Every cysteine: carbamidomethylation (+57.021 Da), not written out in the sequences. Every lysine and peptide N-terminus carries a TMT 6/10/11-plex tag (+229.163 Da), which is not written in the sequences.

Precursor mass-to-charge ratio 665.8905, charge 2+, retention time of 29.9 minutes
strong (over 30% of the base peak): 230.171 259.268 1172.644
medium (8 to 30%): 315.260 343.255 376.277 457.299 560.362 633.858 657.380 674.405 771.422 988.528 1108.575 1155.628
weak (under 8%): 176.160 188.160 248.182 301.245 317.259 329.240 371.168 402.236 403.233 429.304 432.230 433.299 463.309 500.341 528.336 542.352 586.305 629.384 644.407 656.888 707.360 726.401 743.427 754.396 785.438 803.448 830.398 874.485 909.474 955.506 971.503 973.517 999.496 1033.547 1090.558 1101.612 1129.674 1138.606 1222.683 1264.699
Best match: INAENPSK (99%)
Molecular formula: C52[13C]8H101N13[15N]2O18 | Calculated mass: 1329.7658 Da | Share of listed intensity explained: 51% | Bond coverage: 7 of 7 | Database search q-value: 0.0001 | Source protein: Biotin carboxylase 1 (accC1, P49787) | Protein's organism: Bacillus subtilis | Precursor neutral mass: 1329.766 Da | Residues whose order the peaks leave open: none
Fragment annotation:
  230.171 cleaved tag
  315.260 a1+
  343.255 b1+
  376.277 y1+
  429.304 a2+
  457.299 b2+
  463.309 y2+
  500.341 a3+
  528.336 b3+
  542.352 y3-H2O+
  560.362 y3+
  629.384 a4+
  656.888 parent-H2O++
  657.380 b4+
  674.405 y4+
  743.427 a5+
  754.396 b5-NH3+
  771.422 b5+
  785.438 y5-H2O+
  803.448 y5+
  874.485 y6+
  955.506 b7+
  971.503 y7-NH3+
  988.528 y7+

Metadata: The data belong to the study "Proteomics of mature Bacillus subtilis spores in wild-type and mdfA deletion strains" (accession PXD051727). This one is from Bacillus subtilis PY79. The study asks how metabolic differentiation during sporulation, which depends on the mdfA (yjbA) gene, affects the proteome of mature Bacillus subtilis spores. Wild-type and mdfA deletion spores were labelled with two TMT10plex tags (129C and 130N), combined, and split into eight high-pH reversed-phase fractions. Sample details: strain: PY79; material: mature spores; extract: high pH reversed-phase peptide fraction; fraction: 4. The proteins were cleaved with trypsin. Mass spectrometer: Orbitrap Fusion.